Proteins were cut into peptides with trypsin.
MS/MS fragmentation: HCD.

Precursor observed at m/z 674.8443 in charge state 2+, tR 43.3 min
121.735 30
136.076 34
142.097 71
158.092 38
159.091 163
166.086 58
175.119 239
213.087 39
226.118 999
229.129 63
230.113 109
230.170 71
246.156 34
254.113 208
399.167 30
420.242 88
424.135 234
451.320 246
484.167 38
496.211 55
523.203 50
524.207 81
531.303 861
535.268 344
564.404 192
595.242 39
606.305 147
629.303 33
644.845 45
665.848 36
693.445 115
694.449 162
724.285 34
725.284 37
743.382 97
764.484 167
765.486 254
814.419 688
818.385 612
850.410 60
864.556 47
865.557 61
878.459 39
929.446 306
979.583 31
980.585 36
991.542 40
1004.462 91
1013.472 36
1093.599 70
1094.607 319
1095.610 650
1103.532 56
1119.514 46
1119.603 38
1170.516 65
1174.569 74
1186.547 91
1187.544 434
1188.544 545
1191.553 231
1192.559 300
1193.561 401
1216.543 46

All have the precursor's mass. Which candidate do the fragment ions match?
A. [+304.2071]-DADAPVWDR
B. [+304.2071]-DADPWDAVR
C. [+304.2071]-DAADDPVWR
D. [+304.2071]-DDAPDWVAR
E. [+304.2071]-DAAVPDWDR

Answer: D ([+304.2071]-DDAPDWVAR). Matched b and y fragment ions: 6 for A, 7 for B, 4 for C, 13 for D and 4 for E.

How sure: 99%
Identified fragments: y1 = 175.119 | y2 = 246.156 | y4 = 531.303 | y6 = 743.382 | y7 = 814.419 | y8 = 929.446 | b1 = 420.242 | b2 = 535.268 | b3 = 606.305 | b5 = 818.385 | b6 = 1004.462 | b7 = 1103.532 | b8 = 1174.569 | y1-NH3 = 158.092 | y2-NH3 = 229.129 | y5-NH3 = 629.303 | internal PDW = 399.167 | imm(W) = 159.091